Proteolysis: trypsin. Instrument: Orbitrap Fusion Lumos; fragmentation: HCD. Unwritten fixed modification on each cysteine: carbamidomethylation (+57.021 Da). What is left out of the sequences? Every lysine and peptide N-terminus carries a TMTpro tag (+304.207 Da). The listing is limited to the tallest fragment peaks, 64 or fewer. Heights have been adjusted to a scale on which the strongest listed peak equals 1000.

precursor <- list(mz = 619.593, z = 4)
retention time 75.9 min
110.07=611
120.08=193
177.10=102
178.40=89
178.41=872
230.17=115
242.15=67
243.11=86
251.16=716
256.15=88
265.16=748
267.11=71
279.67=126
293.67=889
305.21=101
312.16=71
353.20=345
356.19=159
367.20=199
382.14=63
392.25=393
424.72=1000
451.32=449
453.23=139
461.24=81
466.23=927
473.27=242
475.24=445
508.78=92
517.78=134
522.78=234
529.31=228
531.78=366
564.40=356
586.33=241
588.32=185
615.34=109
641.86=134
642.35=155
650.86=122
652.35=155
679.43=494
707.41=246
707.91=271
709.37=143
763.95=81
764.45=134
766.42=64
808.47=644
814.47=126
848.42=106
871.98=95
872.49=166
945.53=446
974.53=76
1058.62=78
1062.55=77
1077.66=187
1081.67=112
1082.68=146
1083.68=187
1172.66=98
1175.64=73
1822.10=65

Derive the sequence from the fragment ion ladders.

The neutral mass calculated from the precursor m/z 619.593 and charge 4+ is 2474.343 Da.

Reading the y ions from the C-terminus, with water plus a proton (19.018) as the start:
y1 451.32: +432.30 = K(+304.21)
y2 564.40: +113.08 = L/I
y3 679.43: +115.03 = D
y4 808.47: +129.04 = E
y5 945.53: +137.06 = H
y6 1058.62: +113.09 = L/I
y7 1172.66: +114.04 = N
Mass difference, last y ion to MH+: 1302.69 = unidentified residues

b series read N-terminus first; origin at a proton (1.007):
b1 392.25: +391.24 = S with the terminal +304.21
b2 529.31: +137.06 = H
b3 586.33: +57.02 = G
b5 848.42: +262.09 = a gap that fits D + F, or M + M (order open)
b7 1062.55: +214.13 = a gap that fits L/I + T (order open)
b8 1175.64: +113.09 = L/I

The complement of y 1172.66 lies 128.06 from b 1175.64: Q

Combined: SHG[262.09 Da][214.13 Da]LQNLHEDLK. These steps give only the mass of each gap. Each L may be isoleucine.

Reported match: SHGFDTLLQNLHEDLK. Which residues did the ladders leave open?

262.09: FD, 262.095 by calculation
214.13: TL, 214.132 by calculation
Peptide mass: 2474.341 Da (calculated).

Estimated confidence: 99%
Fragment annotation: 424.72 -> b(5)(2+); 466.23 -> b(6)-H2O(2+); 293.67 -> b(3)(2+); 265.16 -> b(2)(2+); 808.47 -> y(4); 110.07 -> imm. H; 679.43 -> y(3); 451.32 -> y(1); 945.53 -> y(5); 475.24 -> b(6)(2+); 392.25 -> b(1); 531.78 -> b(7)(2+); 564.40 -> y(2); 707.91 -> y(9)(2+) isotope; 707.41 -> y(9)(2+); 473.27 -> y(5)(2+); 586.33 -> b(3); 522.78 -> b(7)-H2O(2+); 529.31 -> b(2); 367.20 -> b(4)(2+); 120.08 -> imm. F; 588.32 -> b(8)(2+); 872.49 -> y(12)(2+) isotope; 356.19 -> internal-LQN; 652.35 -> b(9)(2+); 642.35 -> y(8)-NH3(2+); 709.37 -> b(10)(2+); 764.45 -> y(10)(2+) isotope; 641.86 -> y(8)-H2O(2+); 814.47 -> y(11)(2+); 650.86 -> y(8)(2+); 615.34 -> precursor-NH3(4+); 848.42 -> b(5); 305.21 -> tag ion; 1172.66 -> y(7); 871.98 -> y(12)(2+); 256.15 -> b(2)-H2O(2+); 243.11 -> internal-QN; 763.95 -> y(10)(2+); 1058.62 -> y(6); 1062.55 -> b(7); 1175.64 -> b(8); 267.11 -> internal-HE; 242.15 -> internal-LQ; 382.14 -> internal-HED